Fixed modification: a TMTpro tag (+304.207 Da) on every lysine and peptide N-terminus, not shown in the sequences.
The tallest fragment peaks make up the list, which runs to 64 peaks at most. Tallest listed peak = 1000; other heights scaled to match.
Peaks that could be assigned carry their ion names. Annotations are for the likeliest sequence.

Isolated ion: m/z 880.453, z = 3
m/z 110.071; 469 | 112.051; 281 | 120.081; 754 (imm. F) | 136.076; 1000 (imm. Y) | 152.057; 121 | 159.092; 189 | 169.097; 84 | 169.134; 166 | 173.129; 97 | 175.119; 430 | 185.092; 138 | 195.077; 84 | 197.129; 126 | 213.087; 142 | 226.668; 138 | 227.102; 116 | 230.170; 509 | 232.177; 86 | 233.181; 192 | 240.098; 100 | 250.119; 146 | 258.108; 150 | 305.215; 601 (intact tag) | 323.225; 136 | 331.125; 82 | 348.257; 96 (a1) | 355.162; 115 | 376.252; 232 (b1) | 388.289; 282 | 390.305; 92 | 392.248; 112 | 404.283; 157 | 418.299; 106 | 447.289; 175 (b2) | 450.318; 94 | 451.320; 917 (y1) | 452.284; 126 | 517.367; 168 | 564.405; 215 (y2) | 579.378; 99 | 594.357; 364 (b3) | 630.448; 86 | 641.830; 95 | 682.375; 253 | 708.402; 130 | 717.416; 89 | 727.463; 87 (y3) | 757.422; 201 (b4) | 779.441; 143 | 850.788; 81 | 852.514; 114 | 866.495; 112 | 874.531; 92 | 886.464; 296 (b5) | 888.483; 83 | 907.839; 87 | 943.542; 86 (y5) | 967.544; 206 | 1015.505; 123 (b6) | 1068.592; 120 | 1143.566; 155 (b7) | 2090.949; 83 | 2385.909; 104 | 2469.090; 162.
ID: AAFYEEQINYYDTYIK
Est. probability: 99%
Mods: only the fixed ones
Chemical formula: C112[13C]14H181N21[15N]4O36
Calculated monoisotopic mass: 2638.3452 Da
Intensity explained: 42%
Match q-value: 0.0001
Source protein: Ras GTPase-activating-like protein IQGAP2 (IQGAP2, Q13576)
Species: Homo sapiens
Neutral mass: 2638.337 Da
Order not shown by the fragments: I8-Y11, D12-T13

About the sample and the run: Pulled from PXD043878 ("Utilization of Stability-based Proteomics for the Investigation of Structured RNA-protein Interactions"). The sample analysed here came from Homo sapiens. Sample details: strain: LNCaP; material: nuclear lysate. Protease for the digest: trypsin. Fragmentation: HCD; instrument: Orbitrap Exploris 480.